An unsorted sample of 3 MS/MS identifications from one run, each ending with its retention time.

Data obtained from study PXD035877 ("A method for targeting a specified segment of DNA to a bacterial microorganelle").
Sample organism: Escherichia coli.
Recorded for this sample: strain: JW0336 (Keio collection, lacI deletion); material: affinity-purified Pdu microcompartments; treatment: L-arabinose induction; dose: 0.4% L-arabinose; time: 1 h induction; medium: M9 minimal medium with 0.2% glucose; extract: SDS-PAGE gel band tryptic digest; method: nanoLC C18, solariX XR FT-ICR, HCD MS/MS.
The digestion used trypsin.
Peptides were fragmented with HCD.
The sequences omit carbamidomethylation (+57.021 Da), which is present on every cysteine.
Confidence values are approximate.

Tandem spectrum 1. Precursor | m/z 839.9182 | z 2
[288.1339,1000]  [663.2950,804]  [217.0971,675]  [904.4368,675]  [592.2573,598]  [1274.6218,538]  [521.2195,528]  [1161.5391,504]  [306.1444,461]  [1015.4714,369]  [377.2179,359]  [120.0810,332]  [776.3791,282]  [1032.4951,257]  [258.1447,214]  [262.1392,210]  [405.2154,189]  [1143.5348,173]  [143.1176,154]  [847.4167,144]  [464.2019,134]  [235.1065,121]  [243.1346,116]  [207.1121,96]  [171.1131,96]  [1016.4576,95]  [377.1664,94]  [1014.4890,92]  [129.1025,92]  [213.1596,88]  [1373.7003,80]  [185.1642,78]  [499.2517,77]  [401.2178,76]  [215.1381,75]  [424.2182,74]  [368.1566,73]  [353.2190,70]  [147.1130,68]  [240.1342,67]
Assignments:
120.08	imm(F)
129.10	y(1)-H2O
143.12	internal-AV-CO
147.11	y(1)
171.11	internal-AV
185.16	internal-VL-CO
207.11	a(2)
213.16	internal-VL
215.14	internal-LE-CO
217.10	b(2)-H2O
235.11	b(2)
240.13	internal-SAV-H2O
243.13	internal-LE
258.14	internal-SAV
262.14	y(2)
288.13	b(3)-H2O
306.14	b(3)
377.17	y(3)
377.22	a(4)
405.22	b(4)
464.20	y(4)
521.22	y(5)
592.26	y(6)
663.30	y(7)
776.38	y(8)
847.42	y(9)
904.44	y(10)
1014.49	y(11)-H2O
1015.47	y(11)-NH3
1032.50	y(11)
1143.53	y(12)-H2O
1161.54	y(12)
1274.62	y(13)
1373.70	y(14)
Ranking:
#1 FSAVLEQGAIAAGSDDK | confident
tR = 18.8 min

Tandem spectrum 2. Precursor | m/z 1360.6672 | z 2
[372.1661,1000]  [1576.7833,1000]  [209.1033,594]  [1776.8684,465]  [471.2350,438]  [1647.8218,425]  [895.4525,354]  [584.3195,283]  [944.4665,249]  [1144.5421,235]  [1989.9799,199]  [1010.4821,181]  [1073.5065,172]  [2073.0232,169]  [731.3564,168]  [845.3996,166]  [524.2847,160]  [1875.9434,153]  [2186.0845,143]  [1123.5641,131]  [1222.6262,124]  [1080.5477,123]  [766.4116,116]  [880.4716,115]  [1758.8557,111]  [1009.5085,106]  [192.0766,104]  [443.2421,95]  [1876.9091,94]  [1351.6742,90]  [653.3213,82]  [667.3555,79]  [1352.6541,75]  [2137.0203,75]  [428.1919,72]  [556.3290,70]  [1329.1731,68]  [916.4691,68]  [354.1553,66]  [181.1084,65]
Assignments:
181.11	a(2)
209.10	b(2)
354.16	b(3)-H2O
372.17	b(3)
443.24	a(4)
471.24	b(4)
524.28	y(4)
584.32	b(5)
653.32	y(5)
667.36	b(6)-CH4SO
731.36	b(6)
766.41	y(6)
845.40	b(7)
880.47	b(8)-CH4SO
895.45	y(7)
916.47	a(8)
944.47	b(8)
1009.51	b(9)-CH4SO
1010.48	y(8)
1073.51	b(9)
1080.55	b(10)-CH4SO
1123.56	y(9)
1144.54	b(10)
1222.63	y(10)
1351.67	y(11)
1576.78	y(13)
1647.82	y(14)
1758.86	y(15)-H2O
1776.87	y(15)
1875.94	y(16)
1989.98	y(17)
2073.02	y(18)-CH4SO
2137.02	y(18)
Ranking:
#1 AHYVLM(ox)NVEAPQEVIDELETTFR | confident
tR = 24.9 min

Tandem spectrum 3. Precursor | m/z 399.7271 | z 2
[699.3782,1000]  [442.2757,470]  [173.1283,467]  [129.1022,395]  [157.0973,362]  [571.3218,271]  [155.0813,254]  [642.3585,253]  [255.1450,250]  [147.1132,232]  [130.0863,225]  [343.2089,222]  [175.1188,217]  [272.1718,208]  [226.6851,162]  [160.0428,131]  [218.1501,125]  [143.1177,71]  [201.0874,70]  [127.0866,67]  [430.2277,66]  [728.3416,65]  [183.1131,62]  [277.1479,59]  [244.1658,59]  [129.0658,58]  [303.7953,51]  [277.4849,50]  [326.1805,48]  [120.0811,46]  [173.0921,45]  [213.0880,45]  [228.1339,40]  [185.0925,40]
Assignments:
129.07	internal-GA
129.10	a(2)
157.10	b(2)
173.09	internal-AE-CO
175.12	y(1)
201.09	internal-AE
228.13	b(3)
255.15	y(2)-NH3
272.17	y(2)
326.18	y(3)-NH3
343.21	y(3)
442.28	y(4)
571.32	y(5)
642.36	y(6)
699.38	y(7)
Ranking:
#1 VGAEVAPR | confident
tR = 13.2 min